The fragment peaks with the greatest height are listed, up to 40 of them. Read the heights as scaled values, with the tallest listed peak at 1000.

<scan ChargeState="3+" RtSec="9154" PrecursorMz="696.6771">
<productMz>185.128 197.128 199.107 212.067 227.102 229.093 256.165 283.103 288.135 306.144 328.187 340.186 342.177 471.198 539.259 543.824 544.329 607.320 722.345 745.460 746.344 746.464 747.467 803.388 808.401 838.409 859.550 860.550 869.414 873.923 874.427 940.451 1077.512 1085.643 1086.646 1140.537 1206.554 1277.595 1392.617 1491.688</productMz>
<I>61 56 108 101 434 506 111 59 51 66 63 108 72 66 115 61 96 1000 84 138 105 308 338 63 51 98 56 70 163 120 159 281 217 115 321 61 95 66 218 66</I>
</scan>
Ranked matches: {"NGGIAALVDAEHAFDPTYAR": 0.99}
PTMs: none
Error: +1.1 ppm
Bond coverage: 12 of 19
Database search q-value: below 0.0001
From protein: Protein RecA (recA, O52393)
Species: Chlorobaculum tepidum
Ions assigned: 185.128 internal IA, 199.107 internal PT, 212.067 b3-NH3, 229.093 b3, 256.165 internal IAA, 328.187 internal LVD, 342.177 b4, 471.198 internal HAFD, 539.259 y9^2, 607.320 y5, 722.345 y6, 746.344 y13^2, 838.409 y15^2, 869.414 y7, 873.923 y16^2, 874.427 y16^2 M+1, 940.451 y8, 1077.512 y9, 1206.554 y10, 1277.595 y11, 1392.617 y12, 1491.688 y13

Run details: Species of origin: Chlorobaculum tepidum TLS. Sample conditions: material: whole cell lysate; time: 40 hours post incubation. The proteins underwent trypsin digestion. Acquired with HCD fragmentation.